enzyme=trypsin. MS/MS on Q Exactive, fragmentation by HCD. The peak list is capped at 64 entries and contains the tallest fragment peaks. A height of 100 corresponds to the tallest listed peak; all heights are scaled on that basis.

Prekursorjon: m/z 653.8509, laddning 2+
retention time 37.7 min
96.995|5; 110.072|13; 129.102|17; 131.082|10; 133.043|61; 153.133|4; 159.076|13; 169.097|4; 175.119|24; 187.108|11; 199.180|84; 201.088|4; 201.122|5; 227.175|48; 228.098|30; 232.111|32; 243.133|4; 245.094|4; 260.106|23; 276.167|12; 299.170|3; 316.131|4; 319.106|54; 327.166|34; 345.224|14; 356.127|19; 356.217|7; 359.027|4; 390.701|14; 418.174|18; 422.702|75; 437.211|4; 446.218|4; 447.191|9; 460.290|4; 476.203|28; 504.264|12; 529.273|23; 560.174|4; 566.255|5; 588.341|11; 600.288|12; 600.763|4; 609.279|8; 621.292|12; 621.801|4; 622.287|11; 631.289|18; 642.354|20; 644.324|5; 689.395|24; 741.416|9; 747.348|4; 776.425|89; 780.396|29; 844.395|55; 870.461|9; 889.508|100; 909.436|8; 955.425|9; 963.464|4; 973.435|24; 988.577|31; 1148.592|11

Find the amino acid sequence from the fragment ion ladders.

The precursor sits at m/z 653.8509 with charge 2+, so the neutral mass is 1305.687 Da.

In the y series, reading runs from the C-terminus and begins at water plus a proton (19.018):
y1 175.119: +156.101 = R
y2 276.167: +101.048 = T
y4 460.290: +184.123 = a gap consistent with A + L/I
y5 588.341: +128.051 = Q
y6 689.395: +101.054 = T
y7 776.425: +87.030 = S
y8 889.508: +113.083 = L/I
y9 988.577: +99.069 = V
Last y -> MH+ (whole peptide): 318.12 = unidentified residues

Stepping through the b ions from the N-terminus, beginning from a proton (1.007):
b2 159.076: +158.069 = a gap consistent with A + S, or G + T
b3 319.106: +160.030 = C(+57.02)
b4 418.174: +99.068 = V

The steps fix {158.069}C[+57.0215]VLSTQ{184.123}TR, where a mass stands for residues that they leave open. L = Leu or Ile.

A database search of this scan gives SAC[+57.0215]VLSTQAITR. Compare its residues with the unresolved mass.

158.069: SA, 158.069 by calculation
184.123: AI, 184.121 by calculation
Total: 1305.671 Da calculated, 1305.687 Da from the precursor.

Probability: 0.90
Fragment assignments: y1+ 175.119; y2+ 276.167; y4+ 460.290; y5+ 588.341; y6+ 689.395; y7+ 776.425; y8+ 889.508; y9+ 988.577; b2+ 159.076; b3+ 319.106; b4+ 418.174; a2+ 131.082; immonium C(cam) 133.043